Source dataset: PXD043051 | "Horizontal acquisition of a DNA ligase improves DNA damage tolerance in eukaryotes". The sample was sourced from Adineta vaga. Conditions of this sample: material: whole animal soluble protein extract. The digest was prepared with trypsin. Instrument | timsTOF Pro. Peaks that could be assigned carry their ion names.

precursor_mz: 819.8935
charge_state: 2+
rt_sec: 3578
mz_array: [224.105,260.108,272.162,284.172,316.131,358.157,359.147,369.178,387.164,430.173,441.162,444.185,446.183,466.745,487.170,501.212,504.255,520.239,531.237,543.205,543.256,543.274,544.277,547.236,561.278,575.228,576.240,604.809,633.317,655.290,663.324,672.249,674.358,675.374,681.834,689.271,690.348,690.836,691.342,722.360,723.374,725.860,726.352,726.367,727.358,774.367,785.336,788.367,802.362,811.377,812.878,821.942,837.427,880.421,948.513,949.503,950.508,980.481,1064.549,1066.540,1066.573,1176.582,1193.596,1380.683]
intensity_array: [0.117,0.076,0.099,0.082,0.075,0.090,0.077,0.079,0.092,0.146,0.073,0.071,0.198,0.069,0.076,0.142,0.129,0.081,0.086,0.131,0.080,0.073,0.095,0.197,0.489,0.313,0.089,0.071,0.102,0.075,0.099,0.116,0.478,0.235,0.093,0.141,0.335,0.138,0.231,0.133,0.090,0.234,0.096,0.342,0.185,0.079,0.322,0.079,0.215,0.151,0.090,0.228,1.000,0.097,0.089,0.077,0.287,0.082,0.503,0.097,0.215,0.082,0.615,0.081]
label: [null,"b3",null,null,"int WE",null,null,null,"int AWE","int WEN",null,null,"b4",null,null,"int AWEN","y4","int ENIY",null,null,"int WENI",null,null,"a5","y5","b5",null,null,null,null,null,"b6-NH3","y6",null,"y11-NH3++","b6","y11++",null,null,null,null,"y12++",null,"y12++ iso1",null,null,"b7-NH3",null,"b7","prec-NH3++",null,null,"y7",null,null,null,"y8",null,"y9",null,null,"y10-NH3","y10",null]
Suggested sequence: GMAWENIYIGFGH[Oxidation]K
Reliability: tentative, 50%
Alternative assignments: none found